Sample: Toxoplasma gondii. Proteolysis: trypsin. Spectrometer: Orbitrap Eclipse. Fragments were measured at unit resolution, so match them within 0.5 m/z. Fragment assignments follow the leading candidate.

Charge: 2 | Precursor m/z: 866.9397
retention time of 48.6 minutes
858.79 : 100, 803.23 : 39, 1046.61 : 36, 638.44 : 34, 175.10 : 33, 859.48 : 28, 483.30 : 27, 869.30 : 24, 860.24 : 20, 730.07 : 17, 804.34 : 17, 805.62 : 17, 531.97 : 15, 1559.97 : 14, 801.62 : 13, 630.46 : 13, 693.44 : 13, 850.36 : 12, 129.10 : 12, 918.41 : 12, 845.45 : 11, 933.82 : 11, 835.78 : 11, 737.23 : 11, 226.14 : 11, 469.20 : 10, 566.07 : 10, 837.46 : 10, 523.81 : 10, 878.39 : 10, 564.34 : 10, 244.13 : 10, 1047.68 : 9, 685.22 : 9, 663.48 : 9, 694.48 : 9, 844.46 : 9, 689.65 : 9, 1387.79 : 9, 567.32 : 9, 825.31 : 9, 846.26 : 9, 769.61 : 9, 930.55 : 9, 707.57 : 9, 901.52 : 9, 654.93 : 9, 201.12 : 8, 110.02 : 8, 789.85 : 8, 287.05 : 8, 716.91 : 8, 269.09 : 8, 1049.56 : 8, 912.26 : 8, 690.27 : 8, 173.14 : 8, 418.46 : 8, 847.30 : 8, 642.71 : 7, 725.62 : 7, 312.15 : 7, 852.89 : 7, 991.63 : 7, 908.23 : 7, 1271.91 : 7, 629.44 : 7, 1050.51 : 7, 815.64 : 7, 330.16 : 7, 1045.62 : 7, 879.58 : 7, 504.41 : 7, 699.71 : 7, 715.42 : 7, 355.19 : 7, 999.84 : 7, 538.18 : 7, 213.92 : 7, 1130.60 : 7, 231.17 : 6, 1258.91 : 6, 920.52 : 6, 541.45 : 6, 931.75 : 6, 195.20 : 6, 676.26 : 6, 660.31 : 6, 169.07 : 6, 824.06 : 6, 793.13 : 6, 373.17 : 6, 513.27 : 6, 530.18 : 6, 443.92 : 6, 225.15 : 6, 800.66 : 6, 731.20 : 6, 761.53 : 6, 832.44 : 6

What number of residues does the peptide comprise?
Residues: 15.

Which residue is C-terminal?
The residue is arginine (R).

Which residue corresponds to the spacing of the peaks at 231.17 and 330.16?
The difference is 98.99, which corresponds to valine (V), residue mass 99.07.

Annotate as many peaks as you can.
175.10: y1 +R, 504.41: y4 +SLE, 803.23: y7 +SLV, 918.41: y8 +D, 231.17: b2 +ET, 330.16: b3 +V, 530.18: b5 +EA, 930.55: b8 +ERD, 1130.60: b10 +SL, 287.05: y2-NH3, 693.44: y12-H2O^2, 312.15: b3-H2O, 912.26: b8-H2O, 858.79: p-NH3^2, 804.34: y7 isotope, 931.75: b8 isotope

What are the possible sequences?
ETVEAERDSLVSLER [very high]

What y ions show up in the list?
y1, y4, y7 and y8.